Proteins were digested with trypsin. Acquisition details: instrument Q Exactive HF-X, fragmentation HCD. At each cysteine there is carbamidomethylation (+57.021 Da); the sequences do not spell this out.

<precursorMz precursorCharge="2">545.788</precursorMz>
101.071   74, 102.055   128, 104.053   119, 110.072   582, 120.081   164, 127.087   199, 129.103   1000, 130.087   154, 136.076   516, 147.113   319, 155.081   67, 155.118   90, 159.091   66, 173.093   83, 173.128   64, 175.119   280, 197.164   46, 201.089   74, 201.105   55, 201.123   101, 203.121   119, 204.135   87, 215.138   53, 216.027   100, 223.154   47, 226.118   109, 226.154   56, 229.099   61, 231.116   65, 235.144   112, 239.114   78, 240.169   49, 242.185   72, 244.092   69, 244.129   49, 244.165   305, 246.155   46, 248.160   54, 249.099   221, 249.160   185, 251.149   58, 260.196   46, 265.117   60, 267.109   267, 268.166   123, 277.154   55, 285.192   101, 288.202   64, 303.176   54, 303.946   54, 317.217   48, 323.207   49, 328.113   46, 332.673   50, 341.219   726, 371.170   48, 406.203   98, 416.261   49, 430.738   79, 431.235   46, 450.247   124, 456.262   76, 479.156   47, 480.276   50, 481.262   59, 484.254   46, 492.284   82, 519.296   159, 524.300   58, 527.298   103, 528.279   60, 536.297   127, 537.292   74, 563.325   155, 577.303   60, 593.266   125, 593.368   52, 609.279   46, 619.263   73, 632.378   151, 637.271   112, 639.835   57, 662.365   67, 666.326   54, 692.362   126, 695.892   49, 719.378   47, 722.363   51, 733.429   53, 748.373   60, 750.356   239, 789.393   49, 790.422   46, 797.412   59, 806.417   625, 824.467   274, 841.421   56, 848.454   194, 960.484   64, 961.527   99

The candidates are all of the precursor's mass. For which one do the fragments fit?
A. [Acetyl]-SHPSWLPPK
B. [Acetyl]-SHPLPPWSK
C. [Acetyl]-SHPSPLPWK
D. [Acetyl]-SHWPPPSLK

A: [Acetyl]-SHPSWLPPK. Looking at matched b and y ions, we get 9 for A, 5 for B, 5 for C and 6 for D.

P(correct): 99%
What each peak is: y1 147.11 | y2 244.17 | y3 341.22 | y7 824.47 | y8 961.53 | y8++ 481.26 | b2 267.11 | b5 637.27 | b6 750.36 | y1-H2O 129.10 | y1-NH3 130.09 | y2-H2O 226.15 | y3-H2O 323.21 | b2-H2O 249.10 | b5-H2O 619.26 | a1 102.06 | a2 239.11 | a5 609.28 | a6 722.36 | internal-PSW 371.17 | internal-PSWL 484.25 | imm(H) 110.07 | imm(W) 159.09